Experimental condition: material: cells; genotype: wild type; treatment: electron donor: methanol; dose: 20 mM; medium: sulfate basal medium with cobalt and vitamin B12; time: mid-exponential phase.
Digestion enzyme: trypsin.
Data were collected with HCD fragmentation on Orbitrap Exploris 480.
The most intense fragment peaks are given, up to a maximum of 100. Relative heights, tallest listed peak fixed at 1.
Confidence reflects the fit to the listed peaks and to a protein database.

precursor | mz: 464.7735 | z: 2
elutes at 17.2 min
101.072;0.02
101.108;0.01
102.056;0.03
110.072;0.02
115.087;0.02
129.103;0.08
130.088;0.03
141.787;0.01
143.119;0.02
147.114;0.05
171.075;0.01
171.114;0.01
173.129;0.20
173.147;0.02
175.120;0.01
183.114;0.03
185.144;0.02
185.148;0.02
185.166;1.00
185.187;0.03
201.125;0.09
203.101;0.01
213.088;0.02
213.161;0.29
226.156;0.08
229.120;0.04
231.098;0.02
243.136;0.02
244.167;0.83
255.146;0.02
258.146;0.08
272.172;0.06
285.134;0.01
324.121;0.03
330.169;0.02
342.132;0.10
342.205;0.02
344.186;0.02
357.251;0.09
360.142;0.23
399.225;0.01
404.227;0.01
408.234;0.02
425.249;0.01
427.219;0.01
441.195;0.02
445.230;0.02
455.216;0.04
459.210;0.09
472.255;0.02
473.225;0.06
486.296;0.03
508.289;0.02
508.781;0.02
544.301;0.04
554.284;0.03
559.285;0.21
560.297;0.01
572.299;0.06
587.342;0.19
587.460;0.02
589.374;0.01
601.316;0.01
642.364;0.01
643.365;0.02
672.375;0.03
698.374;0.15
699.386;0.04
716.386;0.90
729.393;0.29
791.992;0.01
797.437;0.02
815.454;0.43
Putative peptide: IVETEIPK
Probability correct: 99%
Other possibilities: n/a
Modifications: none; Precursor mass error: +5.1 ppm; Matched intensity: 76%; Bonds covered: 7 of 7; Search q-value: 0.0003; From protein: Uncharacterized protein (C3Y92_06790, A0A4P6HIQ8); Measured neutral mass: 927.532 Da; Order not fixed by the main ion series: none
Labelled peaks:
mz,ion
101.108,imm. K
102.056,imm. E
129.103,y1-H2O
130.088,y1-NH3
147.114,y1
185.166,a2
213.088,internal ET-H2O
213.161,b2
226.156,y2-H2O
229.120,internal VE
231.098,internal ET
243.136,internal EI
244.167,y2
330.169,internal VET
342.132,internal ETE-H2O
342.205,b3
344.186,internal TEI
357.251,y3
360.142,internal ETE
399.225,y7-H2O++
408.234,y7++
459.210,internal VETE
473.225,internal ETEI
486.296,y4
544.301,a5
554.284,b5-H2O
572.299,b5
587.342,y5
698.374,y6-H2O
716.386,y6
797.437,y7-H2O
815.454,y7
Further peaks fit a co-eluting peptide: SLGISAEPR, 2+, precursor 465.26. Ions: y1 175.120, b2 201.125, b3 258.146, y2 272.172, y4 472.255, y5 559.285, y6 672.375, y7 729.393